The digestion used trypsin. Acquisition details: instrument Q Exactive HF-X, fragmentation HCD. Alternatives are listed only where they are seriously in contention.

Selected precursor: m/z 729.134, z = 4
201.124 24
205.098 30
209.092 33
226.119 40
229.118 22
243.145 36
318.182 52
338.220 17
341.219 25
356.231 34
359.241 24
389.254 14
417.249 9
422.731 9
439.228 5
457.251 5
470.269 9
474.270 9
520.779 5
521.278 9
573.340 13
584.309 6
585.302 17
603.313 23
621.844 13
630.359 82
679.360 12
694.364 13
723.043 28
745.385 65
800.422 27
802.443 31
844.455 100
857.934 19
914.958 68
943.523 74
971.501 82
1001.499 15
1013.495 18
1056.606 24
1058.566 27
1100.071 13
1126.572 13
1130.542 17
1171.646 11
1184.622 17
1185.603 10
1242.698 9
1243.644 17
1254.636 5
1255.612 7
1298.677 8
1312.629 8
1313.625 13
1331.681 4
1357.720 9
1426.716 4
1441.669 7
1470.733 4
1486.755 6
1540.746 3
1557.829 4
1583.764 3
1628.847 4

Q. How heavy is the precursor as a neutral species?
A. 2912.507 Da, where the mass equals 4 times (m/z − 1.00728).

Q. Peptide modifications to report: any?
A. The answer is no.

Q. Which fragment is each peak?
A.
- y4, 389.254
- y6, 573.340
- y7, 630.359
- y8, 745.385
- y9, 844.455
- y9^2, 422.731
- y10, 943.523
- y11, 1056.606
- y14^3, 457.251
- y16, 1557.829
- y24^2, 1184.622
- y26^2, 1298.677
- b2, 205.098
- b3, 318.182
- b4, 417.249
- b6, 603.313
- b6-H2O, 585.302
- b25-NH3^2, 1254.636
- int. TV, 201.124
- int. VE, 229.118
- int. QLV, 341.219
- int. TTVH, 439.228

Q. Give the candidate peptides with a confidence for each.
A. FGIVEGLMTTVHASTANQLVVDGPSKGGK 0.99
Probable second peptide in the scan: NKLNDLEDALQQAKEDLAR, charge 3, m/z 728.71; its peaks: b2 243.145, b3 356.231, y3 359.241, y4 474.270, y7 802.443, b9 1013.495, y9 1058.566, b10 1126.572, y10 1171.646, y13 1486.755